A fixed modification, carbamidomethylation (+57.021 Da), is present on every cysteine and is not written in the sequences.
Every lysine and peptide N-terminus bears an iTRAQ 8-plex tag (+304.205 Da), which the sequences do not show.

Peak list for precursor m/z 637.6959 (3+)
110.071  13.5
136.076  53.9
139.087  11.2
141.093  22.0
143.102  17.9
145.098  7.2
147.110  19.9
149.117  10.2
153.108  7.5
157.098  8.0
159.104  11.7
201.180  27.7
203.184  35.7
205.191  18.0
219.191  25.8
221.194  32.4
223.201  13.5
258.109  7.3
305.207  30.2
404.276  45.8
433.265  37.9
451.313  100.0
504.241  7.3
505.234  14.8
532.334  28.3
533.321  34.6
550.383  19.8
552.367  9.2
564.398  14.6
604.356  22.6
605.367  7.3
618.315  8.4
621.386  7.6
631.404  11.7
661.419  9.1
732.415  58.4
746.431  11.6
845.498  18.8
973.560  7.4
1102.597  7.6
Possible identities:
#1 VEAQLQEMQVK (confidence 0.99)
Molecular formula: C69[13C]14H143N21[15N]2O25S
Mass error: -5.1 ppm
Explained intensity: 38%
Backbone bonds with an ion: 9 of 10
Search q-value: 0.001
Measured neutral mass: 1910.066 Da
Order not fixed by the main ion series: M8-Q9
Ion assignments: 451.313 [y1], 550.383 [y2], 404.276 [b1], 533.321 [b2], 604.356 [b3], 732.415 [b4], 845.498 [b5], 973.560 [b6], 1102.597 [b7], 661.419 [y3-NH3]

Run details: Origin (species): Sus scrofa domesticus. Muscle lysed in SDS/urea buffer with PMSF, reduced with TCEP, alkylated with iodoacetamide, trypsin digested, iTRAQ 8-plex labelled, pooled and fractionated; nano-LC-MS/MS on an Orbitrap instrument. Sample details: run type: fraction series; strain: Duroc x Landrace x Large White crossbred; material: longissimus dorsi skeletal muscle; multiplexed diets: control (1.31% lysine), lysine deficiency (0.83% lysine), lysine rescue, pooled reference; fraction: 12. Digested with trypsin. Instrument = Orbitrap Fusion; fragmentation = HCD.